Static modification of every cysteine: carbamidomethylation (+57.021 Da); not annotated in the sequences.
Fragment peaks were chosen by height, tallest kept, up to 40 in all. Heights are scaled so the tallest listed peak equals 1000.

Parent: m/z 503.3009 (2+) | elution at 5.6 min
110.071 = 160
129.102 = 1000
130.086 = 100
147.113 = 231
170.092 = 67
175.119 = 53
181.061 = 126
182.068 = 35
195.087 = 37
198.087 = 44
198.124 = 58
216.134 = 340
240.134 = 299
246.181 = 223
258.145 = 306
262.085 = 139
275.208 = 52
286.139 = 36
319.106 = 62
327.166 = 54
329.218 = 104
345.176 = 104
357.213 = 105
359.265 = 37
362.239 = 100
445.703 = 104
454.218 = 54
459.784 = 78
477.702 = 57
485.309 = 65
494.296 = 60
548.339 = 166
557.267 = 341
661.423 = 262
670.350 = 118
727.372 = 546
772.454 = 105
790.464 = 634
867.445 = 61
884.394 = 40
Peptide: SKELSVSKK
Match confidence: 0.99
Modified residues: none; Formula: C43H80N12O15; Calculated mass: 1004.5866 Da; Matched intensity: 51%; Bonds covered: 7 of 8; Source protein: FH1/FH2 domain-containing protein 3 (FHOD3, Q2V2M9); Position in protein: 940-948; Protein's organism: Homo sapiens; Neutral mass: 1004.587 Da
Peak identities: y1-H2O 129.102; y1-NH3 130.086; y1 147.113; b2-H2O 198.124; b2 216.134; y2 275.208; b3-H2O 327.166; b3 345.176; y3 362.239; y8²⁺ 459.784; prec-H2O²⁺ 494.296; y5 548.339; y6 661.423; y7-H2O 772.454; y7 790.464

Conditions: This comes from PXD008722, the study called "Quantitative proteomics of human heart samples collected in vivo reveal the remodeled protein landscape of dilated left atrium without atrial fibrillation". The sample is from Homo sapiens. Conditions of this sample: material: right atrium biopsy; clinical group: mitral valve regurgitation; fraction: 11. The peptides come from proteins digested with trypsin. The fragmentation method was HCD, and the measurements were made on Q Exactive.